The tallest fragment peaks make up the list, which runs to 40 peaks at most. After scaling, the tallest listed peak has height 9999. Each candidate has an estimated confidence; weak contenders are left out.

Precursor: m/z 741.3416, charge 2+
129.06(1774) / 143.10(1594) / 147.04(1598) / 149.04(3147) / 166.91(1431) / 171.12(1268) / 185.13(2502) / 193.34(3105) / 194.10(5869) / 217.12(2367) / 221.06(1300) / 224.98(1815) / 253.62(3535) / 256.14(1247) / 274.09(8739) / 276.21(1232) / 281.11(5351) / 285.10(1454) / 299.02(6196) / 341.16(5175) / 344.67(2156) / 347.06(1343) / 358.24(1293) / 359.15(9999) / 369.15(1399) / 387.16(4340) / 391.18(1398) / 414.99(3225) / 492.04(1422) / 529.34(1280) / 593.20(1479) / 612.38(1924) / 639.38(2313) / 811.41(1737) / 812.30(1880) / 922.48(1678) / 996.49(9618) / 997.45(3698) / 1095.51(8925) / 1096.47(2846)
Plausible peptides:
#1 TDGIVGQGDFTDEK - confident, 99%
Mods: none
Monoisotopic mass: 1480.6682 Da
Precursor mass error: +0.3 ppm
Matched intensity: 44%
Bonds covered: 9 of 13
From protein: SLH domain-containing protein (Ccel_0288, B8I595)
Residues: 768-781
Explained peaks: 996.49 (y9) | 1095.51 (y10) | 274.09 (b3) | 387.16 (b4) | 997.45 (y9+i) | 1096.47 (y10+i) | 217.12 (b2) | 639.38 (y5) | 129.06 (y1-H2O) | 811.41 (y7) | 922.48 (y8-NH3) | 147.04 (y1) | 369.15 (b4-H2O) | 391.18 (y3) | 256.14 (b3-H2O) | 276.21 (y2)

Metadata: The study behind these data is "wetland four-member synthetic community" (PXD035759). The peptides come from proteins digested with trypsin. Note that the data were acquired on LTQ Orbitrap Elite with HCD fragmentation. Fragment m/z values are accurate only to about 0.5.